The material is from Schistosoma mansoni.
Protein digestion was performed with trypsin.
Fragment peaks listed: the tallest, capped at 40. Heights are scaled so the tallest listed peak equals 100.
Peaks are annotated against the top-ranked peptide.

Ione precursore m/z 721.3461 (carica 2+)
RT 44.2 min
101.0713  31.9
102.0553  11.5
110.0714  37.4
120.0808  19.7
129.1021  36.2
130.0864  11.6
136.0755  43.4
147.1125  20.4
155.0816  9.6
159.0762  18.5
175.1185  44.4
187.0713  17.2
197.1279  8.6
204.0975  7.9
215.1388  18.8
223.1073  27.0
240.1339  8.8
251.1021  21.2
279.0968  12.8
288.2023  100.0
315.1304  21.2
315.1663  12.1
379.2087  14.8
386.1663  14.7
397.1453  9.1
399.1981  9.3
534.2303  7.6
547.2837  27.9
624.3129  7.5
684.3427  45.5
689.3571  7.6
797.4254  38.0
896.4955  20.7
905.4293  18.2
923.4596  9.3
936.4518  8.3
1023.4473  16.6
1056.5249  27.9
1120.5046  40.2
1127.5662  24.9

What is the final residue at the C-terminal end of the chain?
That is arginine (R).

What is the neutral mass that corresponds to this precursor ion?
1440.678 Da, found by subtracting 1.00728 from the m/z and multiplying the difference by 2.

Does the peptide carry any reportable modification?
Yes, report carbamidomethylation on C5.

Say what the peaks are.
101.0713 [imm. Q]; 110.0714 [imm. H]; 159.0762 [a2]; 175.1185 [y1]; 187.0713 [b2]; 288.2023 [y2]; 315.1304 [b3]; 386.1663 [b4]; 397.1453 [internal-HGSD]; 547.2837 [y5]; 684.3427 [y6]; 797.4254 [y7]; 896.4955 [y8]; 1056.5249 [y9]; 1127.5662 [y10]

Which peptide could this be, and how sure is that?
DAQAC[+57.0215]VIHGSDLR
Conf.: 99%
Alternative assignments: none found